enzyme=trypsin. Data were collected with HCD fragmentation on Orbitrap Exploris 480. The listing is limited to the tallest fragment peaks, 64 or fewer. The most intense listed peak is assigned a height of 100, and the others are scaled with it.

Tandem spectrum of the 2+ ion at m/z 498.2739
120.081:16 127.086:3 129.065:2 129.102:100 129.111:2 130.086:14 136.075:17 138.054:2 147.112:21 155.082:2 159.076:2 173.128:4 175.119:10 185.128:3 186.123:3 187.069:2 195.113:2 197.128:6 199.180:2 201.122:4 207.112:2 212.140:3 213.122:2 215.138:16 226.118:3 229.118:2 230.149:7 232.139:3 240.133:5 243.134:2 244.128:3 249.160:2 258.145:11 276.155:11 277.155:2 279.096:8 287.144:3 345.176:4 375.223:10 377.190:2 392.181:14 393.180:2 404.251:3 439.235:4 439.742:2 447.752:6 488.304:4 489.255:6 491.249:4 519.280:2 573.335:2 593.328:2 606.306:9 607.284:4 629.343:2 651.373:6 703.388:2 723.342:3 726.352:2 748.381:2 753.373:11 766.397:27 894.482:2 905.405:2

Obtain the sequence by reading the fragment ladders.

The 2+ precursor ion, m/z 498.2739, has neutral mass 994.533 Da.

Take water plus a proton (19.018) as the start and read the y series from the C-terminus:
y1 147.112: +128.094 = K
y2 276.155: +129.043 = E
y3 375.223: +99.068 = V
y4 488.304: +113.081 = L/I
y5 651.373: +163.069 = Y
y6 766.397: +115.024 = D
From the final y ion to the whole peptide (MH+): 229.14 = a gap that could be K + T

b series, N-terminal end first, starting from the mass of a proton (1.007):
b2 230.149: +229.142 = a gap that could be K + T
b3 345.176: +115.027 = D

Result: <229.142>DYLVEK, incomplete where a mass is shown. Read L as L or I.

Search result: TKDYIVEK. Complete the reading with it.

229.142 = TK (calculated 229.143)
Its calculated mass is 994.534 Da, and the precursor gives 994.533.

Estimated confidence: 0.99
Peaks accounted for:
y1-H2O 129.102
y6 766.397
y1 147.112
Y immonium 136.075
int(DYI) 392.181
y1-NH3 130.086
y2-H2O 258.145
y2 276.155
y3 375.223
b2 230.149
y5 651.373
y7++ 447.752
int(DYIV) 491.249
y7-NH3++ 439.235
b3 345.176
y4 488.304
b2-H2O 212.140
y6-H2O 748.381
b2-NH3 213.122